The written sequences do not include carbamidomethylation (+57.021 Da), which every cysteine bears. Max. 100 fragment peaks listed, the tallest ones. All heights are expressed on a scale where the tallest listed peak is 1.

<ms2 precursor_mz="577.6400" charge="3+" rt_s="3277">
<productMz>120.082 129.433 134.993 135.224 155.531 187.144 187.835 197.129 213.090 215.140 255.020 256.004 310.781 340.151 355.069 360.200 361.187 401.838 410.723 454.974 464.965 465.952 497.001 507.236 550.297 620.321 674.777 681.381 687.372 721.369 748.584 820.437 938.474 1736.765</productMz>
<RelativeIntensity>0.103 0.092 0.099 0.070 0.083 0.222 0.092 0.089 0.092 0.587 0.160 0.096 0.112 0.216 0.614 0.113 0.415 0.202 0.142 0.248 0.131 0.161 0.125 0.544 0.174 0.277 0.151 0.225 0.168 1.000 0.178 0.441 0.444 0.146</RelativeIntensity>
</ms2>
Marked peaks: 360.200 [y3], 507.236 [y4], 620.321 [y5], 721.369 [y6], 361.187 [y6^2], 820.437 [y7], 410.723 [y7^2], 687.372 [y12^2], 681.381 [b6], 340.151 [b3-H2O], 215.140 [a2], 213.090 [int. DP]
Proposed peptide: ELDPILTEVTLM(+15.99)NAR (0.99)
PTMs: oxidation on M12; Precursor error: +3.5 ppm; Explained intensity: 53%; Stretches of unproven order: E1-D3, P4-L6, T7-E8, N13-R15

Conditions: Source species: Homo sapiens. The protease used was trypsin. The data were collected using HCD fragmentation.